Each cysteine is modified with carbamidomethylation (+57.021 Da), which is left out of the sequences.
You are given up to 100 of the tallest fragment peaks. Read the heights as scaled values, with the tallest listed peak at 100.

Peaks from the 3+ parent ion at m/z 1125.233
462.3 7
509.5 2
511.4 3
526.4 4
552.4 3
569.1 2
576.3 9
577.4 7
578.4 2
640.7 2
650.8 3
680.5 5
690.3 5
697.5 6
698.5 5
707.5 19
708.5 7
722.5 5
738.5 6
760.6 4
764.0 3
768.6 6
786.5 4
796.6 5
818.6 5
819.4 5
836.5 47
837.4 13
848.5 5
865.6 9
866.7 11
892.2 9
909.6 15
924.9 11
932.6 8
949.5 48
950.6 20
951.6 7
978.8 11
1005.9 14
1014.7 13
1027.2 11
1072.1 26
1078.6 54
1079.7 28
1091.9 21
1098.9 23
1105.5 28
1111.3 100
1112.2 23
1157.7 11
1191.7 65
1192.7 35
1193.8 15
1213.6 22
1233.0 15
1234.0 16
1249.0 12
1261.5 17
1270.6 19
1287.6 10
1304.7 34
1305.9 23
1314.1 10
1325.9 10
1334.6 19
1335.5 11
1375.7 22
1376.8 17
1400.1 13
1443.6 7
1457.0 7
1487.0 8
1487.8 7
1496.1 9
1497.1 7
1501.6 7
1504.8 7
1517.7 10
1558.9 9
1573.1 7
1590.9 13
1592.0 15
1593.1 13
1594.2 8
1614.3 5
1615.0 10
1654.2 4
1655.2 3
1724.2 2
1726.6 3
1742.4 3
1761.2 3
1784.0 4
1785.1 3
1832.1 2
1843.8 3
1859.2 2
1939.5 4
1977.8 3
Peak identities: 462.3 y4; 552.4 b5; 576.3 y5; 690.3 y6-NH3; 707.5 y6; 708.5 y6 M+1; 738.5 b7; 764.0 b13++; 836.5 y7; 837.4 y7 M+1; 909.6 b8; 924.9 y17++; 932.6 y8-NH3; 949.5 y8; 950.6 y8 M+1; 1078.6 y9; 1079.7 y9 M+1; 1091.9 b20++; 1191.7 y10; 1192.7 y10 M+1; 1213.6 b22++; 1233.0 y22++; 1304.7 y11; 1305.9 y11 M+1; 1334.6 b24++; 1375.7 y12; 1376.8 y12 M+1; 1400.1 b25++; 1457.0 b26++; 1590.9 y14; 1592.0 y14 M+1; 1614.3 b29++; 1784.0 b16; 1785.1 b16 M+1
Candidate: IVKPNGEK[Carbamyl]PDEFESGISQALLELEMNSDLK
Certainty: likely, 80%
Other contenders: IVK[Carbamyl]PNGEKPDEFESGISQALLELEMNSDLK, unlikely, 10%
Same sequence; the site is what is uncertain.
Protein: Small ribosomal subunit protein eS7 (RPS7, P62081)
Protein positions: 8-37
Organism: Homo sapiens

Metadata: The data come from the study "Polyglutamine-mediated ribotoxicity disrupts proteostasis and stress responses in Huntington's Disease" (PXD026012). The study's record names Homo sapiens and Mus musculus. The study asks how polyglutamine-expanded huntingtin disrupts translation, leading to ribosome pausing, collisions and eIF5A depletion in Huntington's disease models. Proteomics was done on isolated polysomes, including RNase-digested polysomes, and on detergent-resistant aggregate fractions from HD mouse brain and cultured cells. Polysome or detergent-resistant aggregate proteins precipitated with methanol-chloroform, reduced, alkylated and trypsin digested in urea. Peptides were separated by nanoLC on a C18 EASY-Spray column and analysed by data-dependent MS/MS on a Q Exactive Plus or Orbitrap Elite. Conditions of this sample: method: CID, ion trap MS/MS peak list (MaxQuant). Enzyme used for proteolysis: trypsin. Expect fragment mass errors of up to 0.5 m/z.